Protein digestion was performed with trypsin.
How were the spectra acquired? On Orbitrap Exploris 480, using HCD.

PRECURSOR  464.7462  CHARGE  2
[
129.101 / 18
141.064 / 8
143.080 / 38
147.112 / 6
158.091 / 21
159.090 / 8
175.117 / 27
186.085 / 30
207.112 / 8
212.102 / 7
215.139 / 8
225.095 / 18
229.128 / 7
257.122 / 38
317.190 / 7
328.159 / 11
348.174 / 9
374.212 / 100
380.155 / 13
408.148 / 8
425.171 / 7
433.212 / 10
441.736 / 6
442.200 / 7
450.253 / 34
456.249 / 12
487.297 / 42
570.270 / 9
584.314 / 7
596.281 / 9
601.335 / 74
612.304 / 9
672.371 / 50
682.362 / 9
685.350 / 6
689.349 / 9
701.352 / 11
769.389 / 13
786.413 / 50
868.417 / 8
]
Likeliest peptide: AANANIGAAR
Conf.: 0.90
Lower-ranked matches: none found
Molecular formula: C37H65N15O13; Theoretical neutral mass: 927.4886 Da; Mass error: -11.6 ppm; Share of listed intensity explained: 70%; Measured neutral mass: 927.478 Da
Peak assignments: 374.212 y4, 601.335 y6, 672.371 y7, 786.413 y8, 487.297 y5, 143.080 b2, 257.122 b3, 186.085 int(AN), 175.117 y1, 158.091 y1-NH3, 769.389 y8-NH3, 328.159 b4, 612.304 b7, 317.190 y3, 229.128 a3, 425.171 b5-NH3, 442.200 b5, 584.314 y6-NH3